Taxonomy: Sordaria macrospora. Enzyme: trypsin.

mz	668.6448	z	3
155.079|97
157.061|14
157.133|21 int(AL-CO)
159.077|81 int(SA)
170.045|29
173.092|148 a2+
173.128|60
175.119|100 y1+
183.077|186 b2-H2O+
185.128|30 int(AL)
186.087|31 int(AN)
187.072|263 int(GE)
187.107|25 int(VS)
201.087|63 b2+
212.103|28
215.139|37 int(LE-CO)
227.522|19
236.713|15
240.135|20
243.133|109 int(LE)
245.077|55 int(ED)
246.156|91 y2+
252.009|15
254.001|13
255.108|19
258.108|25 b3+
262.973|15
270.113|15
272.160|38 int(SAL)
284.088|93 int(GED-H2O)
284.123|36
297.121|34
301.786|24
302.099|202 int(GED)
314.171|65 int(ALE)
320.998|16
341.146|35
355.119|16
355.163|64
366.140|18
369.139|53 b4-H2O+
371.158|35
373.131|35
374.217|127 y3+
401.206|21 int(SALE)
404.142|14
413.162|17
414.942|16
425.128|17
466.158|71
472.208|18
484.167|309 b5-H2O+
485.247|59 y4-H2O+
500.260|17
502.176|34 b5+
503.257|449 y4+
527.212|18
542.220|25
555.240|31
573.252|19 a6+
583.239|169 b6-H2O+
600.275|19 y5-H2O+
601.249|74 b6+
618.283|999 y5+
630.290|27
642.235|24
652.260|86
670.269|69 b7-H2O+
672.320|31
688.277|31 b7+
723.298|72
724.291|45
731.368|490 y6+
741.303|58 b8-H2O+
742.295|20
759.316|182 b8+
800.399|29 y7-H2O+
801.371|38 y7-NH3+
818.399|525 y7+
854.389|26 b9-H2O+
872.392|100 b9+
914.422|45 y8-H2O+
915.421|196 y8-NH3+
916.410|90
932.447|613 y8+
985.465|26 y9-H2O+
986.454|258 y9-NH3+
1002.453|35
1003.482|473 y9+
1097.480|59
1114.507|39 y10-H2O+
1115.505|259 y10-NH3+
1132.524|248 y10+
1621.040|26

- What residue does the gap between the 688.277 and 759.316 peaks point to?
  The step is 71.039; alanine (A) has residue mass 71.037 and matches it.

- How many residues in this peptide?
  19 residues long.

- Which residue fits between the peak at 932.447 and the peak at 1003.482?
  The two peaks differ by 71.035; this matches alanine (A), residue mass 71.037.

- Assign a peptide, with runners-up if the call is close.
  EAGEDVSALEANSLDEQAR
Conf.: 0.99

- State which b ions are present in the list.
  b2, b3, b5, b6, b7, b8 and b9.

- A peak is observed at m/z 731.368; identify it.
  m/z 731.368 is labelled y6+, which refers to the last 6 residues (LDEQAR), charge 1+.